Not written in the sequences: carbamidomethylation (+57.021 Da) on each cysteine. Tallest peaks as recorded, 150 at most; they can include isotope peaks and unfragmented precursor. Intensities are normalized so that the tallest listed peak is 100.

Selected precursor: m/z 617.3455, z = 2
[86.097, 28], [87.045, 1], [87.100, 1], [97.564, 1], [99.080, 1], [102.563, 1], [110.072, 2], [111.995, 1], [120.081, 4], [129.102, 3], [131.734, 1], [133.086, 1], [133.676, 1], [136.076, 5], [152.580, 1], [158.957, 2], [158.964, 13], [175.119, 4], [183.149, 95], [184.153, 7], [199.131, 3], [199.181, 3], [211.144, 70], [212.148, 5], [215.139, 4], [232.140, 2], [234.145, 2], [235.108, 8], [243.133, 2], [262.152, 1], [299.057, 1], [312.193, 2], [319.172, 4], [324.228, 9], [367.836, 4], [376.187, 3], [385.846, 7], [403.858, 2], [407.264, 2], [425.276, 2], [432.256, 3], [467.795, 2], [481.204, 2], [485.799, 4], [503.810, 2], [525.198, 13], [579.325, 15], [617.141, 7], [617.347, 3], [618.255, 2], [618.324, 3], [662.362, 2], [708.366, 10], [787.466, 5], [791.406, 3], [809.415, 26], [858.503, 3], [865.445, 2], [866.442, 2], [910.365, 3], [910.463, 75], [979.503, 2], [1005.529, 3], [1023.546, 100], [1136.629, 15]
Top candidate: PIITTEFLSGR
Confidence in the match: firm, 99%
Modifications: none; Chemical formula: C56H92N14O17; Intensity explained: 79%; Backbone bonds with an ion: 10 of 10; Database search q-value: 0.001; Organism: Candidatus Nitrosocaldus; Cleavage: one end was not made by the enzyme
Identified fragments: y9 (1023.546), a2 (183.149), y8 (910.463), b2 (211.144), imm(L/I) (86.097), y7 (809.415), y5 (579.325), y10 (1136.629), y6 (708.366), b3 (324.228), a2 isotope (184.153), b2 isotope (212.148), imm(F) (120.081), y1 (175.119), int. IT (215.139), y3 (319.172), y7-H2O (791.406), y4 (432.256), precursor(2+) (617.347), y9-H2O (1005.529), y2 (232.140), b4 (425.276), b4-H2O (407.264), imm(L/I) isotope (87.100)

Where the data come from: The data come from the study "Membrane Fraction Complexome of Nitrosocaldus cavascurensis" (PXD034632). This sample is of Candidatus Nitrosocaldus cavascurensis origin. Experimental condition: material: cell membrane fraction; medium: freshwater medium with 1 mM ammonium chloride and 1 mM pyruvate; setting: bioreactor batch culture at 68 °C, pH 7.0; extract: n-dodecyl-beta-D-maltoside solubilized membrane proteins, blue-native PAGE gel bands. The enzyme used for digestion was trypsin. Spectra were acquired on Q Exactive HF. These are deconvoluted peaks, so an ion of higher charge, the precursor included, can appear at its 1+ m/z.